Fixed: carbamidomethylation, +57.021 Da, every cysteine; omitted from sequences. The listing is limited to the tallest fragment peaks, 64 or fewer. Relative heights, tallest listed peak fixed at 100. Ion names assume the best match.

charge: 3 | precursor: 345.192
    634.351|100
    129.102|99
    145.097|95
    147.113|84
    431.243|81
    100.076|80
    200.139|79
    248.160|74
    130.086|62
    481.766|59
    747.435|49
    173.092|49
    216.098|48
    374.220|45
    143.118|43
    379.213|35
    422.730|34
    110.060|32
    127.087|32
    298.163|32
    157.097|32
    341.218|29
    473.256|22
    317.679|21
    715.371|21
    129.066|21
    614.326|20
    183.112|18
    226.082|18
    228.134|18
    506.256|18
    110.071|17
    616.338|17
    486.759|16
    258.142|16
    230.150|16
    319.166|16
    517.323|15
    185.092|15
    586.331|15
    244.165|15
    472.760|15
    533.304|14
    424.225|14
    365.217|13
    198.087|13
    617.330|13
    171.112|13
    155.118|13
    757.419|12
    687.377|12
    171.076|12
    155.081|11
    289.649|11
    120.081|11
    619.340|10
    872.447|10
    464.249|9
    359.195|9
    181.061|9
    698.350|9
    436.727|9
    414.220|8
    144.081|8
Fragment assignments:
mz,ion
147.113,y1
248.160,y2
533.304,y4
634.351,y5
317.679,y5²⁺
747.435,y6
374.220,y6²⁺
431.243,y7²⁺
481.766,y8²⁺
173.092,b2
129.102,y1-H2O
130.086,y1-NH3
230.150,y2-H2O
359.195,y3-H2O
616.338,y5-H2O
617.330,y5-NH3
365.217,y6-H2O²⁺
422.730,y7-NH3²⁺
472.760,y8-H2O²⁺
473.256,y8-NH3²⁺
155.081,b2-H2O
145.097,a2
198.087,internal TN-H2O
200.139,internal NL-CO
216.098,internal TN
228.134,internal NL
Sequence: ATNLTRETK
Estimated confidence: near certain, 99%
Modifications: none
Elemental formula: C42H76N14O16
Calculated monoisotopic mass: 1032.5564 Da
Share of listed intensity explained: 61%
Residues whose order the peaks leave open: R6-E7

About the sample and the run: This one is from Homo sapiens. The sample: material: colorectal tissue, microdissected cells (FFPE); clinical group: adenoma. Digestion of the proteins employed trypsin. How were the ions fragmented? By HCD.